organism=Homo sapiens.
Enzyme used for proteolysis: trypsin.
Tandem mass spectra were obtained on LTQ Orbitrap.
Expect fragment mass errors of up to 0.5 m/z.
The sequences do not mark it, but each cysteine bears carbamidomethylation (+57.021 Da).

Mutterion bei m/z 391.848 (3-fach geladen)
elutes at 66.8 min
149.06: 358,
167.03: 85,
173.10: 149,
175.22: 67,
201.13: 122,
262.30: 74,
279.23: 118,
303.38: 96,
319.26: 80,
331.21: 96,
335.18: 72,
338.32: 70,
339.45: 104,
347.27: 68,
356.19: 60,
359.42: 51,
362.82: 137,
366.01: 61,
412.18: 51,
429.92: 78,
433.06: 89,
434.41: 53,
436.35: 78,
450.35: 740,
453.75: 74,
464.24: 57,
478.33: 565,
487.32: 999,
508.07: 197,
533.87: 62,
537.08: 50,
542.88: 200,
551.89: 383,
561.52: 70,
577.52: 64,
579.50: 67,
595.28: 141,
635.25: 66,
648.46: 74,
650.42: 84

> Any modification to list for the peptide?
No.

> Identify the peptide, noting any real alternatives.
AEDHAAEFQR
P(correct): 0.99

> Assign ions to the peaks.
y1 at 175.22; y2 at 303.38; y3 at 450.35; y4 at 579.50; y5 at 650.42; y7(2+) at 429.92; y8(2+) at 487.32; y9(2+) at 551.89; b2 at 201.13; b6 at 595.28; b7(2+) at 362.82; b8(2+) at 436.35; y8-18(2+) at 478.33; y9-18(2+) at 542.88; a2 at 173.10

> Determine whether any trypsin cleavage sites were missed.
None were missed.

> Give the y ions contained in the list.
y1, y2, y3, y4, y5, y7, y8 and y9.

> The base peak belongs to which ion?
m/z 487.32 is labelled y8(2+), which refers to the last 8 residues (DHAAEFQR), charge 2+.